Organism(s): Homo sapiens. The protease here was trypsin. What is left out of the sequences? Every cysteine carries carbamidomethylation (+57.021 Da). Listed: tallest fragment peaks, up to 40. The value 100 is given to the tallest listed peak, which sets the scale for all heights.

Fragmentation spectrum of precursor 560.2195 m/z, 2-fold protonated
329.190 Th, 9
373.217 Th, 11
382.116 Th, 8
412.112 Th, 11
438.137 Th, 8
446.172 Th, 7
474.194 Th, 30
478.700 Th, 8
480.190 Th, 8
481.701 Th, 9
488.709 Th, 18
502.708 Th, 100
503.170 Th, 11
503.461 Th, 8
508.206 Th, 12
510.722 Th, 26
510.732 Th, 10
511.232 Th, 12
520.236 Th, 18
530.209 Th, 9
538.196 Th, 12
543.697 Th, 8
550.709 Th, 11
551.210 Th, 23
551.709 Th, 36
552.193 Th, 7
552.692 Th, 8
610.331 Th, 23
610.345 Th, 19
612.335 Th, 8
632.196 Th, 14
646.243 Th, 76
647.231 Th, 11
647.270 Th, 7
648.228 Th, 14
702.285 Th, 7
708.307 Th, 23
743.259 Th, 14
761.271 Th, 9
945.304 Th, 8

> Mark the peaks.
646.24 y4, 761.27 y5 +D, 502.71 y7^2 +SR, 474.19 b4, 702.29 b6 +PM, 945.30 b7 +Y[+79.9663], 743.26 y5-H2O, 511.23 precursor-H3PO4^2, 551.21 precursor-H2O^2, 551.71 precursor-NH3^2

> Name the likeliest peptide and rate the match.
- DSRDPMY[+79.9663]R [0.99]

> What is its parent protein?
Nuclear receptor coactivator 5 (NCOA5, Q9HCD5), residues 115 to 122.